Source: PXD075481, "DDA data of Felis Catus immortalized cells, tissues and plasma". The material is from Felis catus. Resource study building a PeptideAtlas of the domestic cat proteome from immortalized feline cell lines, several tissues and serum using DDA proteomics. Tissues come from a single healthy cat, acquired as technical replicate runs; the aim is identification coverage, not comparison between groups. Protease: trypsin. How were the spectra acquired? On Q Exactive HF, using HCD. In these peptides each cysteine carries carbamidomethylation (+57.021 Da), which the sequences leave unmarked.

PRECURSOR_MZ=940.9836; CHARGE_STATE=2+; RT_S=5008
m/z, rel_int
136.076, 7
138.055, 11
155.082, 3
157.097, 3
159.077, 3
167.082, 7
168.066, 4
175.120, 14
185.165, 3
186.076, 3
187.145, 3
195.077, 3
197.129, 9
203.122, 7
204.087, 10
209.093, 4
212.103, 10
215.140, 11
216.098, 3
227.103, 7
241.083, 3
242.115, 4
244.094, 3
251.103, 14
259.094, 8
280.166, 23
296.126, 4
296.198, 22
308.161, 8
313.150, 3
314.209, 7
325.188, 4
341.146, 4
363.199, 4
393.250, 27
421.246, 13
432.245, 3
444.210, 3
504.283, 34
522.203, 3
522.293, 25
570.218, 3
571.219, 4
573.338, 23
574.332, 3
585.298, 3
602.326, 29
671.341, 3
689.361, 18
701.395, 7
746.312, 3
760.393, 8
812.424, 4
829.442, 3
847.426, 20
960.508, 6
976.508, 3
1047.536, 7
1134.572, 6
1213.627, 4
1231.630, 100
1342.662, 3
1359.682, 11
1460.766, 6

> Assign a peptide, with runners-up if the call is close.
[Gln->pyro-Glu]-QPVLTQPSSLSASPGTTAR (secure, 99%)

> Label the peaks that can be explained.
1231.630: y13
504.283: b5-H2O
602.326: y6
393.250: a4
522.293: b5
280.166: a3
296.198: internal-VLT-H2O
847.426: y9
689.361: y7
175.120: y1
421.246: b4
1359.682: y14
215.140: internal-LT
197.129: internal-PV
760.393: y8
308.161: b3
1047.536: y11
314.209: internal-VLT
1134.572: y12
960.508: y10
209.093: b2
1213.627: y13-H2O
242.115: internal-SPG
1342.662: y14-NH3
671.341: y7-H2O
585.298: y6-NH3
155.082: internal-PG
159.077: internal-SA
313.150: internal-QPS
187.145: internal-LT-CO